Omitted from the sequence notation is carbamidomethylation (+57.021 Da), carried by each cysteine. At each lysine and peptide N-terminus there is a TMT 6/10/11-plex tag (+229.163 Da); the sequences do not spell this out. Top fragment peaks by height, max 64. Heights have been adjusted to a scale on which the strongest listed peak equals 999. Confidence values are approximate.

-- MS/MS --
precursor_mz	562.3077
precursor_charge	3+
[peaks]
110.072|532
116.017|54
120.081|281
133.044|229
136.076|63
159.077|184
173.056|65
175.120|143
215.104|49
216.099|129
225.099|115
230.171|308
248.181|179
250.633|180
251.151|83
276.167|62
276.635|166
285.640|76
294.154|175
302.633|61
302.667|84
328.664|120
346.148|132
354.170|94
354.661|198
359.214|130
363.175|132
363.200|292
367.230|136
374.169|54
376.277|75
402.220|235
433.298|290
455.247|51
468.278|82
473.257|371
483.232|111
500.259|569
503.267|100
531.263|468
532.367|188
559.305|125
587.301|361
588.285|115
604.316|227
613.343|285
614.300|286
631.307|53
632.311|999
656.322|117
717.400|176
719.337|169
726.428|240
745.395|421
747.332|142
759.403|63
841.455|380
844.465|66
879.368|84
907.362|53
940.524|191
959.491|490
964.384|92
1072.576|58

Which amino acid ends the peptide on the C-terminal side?
R, that is, arginine.

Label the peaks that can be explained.
632.311 (b4); 500.259 (y4); 110.072 (Imm-H); 959.491 (b7); 531.263 (b3); 745.395 (b5); 841.455 (y7); 230.171 (intact tag); 363.200 (y3); 614.300 (b4-18); 613.343 (y5); 726.428 (y6); 402.220 (b2); 604.316 (a4); 940.524 (y8); 250.633 (y4^2+); 717.400 (a5); 175.120 (y1); 225.099 (internal-HS); 483.232 (y4-17); 503.267 (a3); 251.151 (internal-IH); 844.465 (b6); 276.167 (y2); 1072.576 (b8); 215.104 (internal-VN[Deamidated])

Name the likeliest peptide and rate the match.
GN[Deamidated]ETIVN[Deamidated]LIHSTR [99%]

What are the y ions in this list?
y1, y2, y3, y4, y5, y6, y7 and y8.

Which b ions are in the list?
b2, b3, b4, b5, b6, b7 and b8.